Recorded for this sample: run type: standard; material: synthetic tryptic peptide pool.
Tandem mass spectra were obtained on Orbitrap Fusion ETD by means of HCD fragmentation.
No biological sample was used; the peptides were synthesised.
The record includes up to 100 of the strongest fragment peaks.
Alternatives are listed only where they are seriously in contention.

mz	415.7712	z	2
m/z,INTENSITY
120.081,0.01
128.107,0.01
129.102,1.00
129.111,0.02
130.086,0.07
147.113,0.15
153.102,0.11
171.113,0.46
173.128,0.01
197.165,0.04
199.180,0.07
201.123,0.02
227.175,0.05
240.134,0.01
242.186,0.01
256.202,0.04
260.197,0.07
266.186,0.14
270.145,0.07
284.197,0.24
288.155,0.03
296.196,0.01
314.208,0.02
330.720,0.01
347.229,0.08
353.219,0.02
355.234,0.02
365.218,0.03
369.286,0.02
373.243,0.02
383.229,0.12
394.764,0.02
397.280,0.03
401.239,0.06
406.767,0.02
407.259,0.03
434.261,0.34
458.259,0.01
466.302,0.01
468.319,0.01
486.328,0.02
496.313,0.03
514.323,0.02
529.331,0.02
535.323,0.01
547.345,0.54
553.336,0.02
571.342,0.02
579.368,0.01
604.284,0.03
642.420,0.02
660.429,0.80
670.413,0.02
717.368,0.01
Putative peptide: [Acetyl]-KIISSIK
Match confidence: 45%
Alternatives: [Acetyl]-KILSSIK - 45%
I/L variants: identical fragment masses.
Measured neutral mass: 829.528 Da
Peak labels, taking the likeliest candidate: y1 at 147.11, y2 at 260.20, y3 at 347.23, y4 at 434.26, y5 at 547.35, y6 at 660.43, y6(2+) at 330.72, b1 at 171.11, b2 at 284.20, b3 at 397.28, b5 at 571.34, y1-18 at 129.10, y1-17 at 130.09, y2-18 at 242.19, y5-18 at 529.33, y6-18 at 642.42, b2-18 at 266.19, b4-18 at 466.30, b5-18 at 553.34, a2 at 256.20, a3 at 369.29, precursor-18(2+) at 406.77, precursor-17(2+) at 407.26, int(IS-28) at 173.13, int(II-28) at 199.18, int(IS) at 201.12, int(II) at 227.18, int(ISS-18) at 270.15, int(ISS) at 288.16, int(IIS-18) at 296.20, int(IIS) at 314.21, int(IISS) at 401.24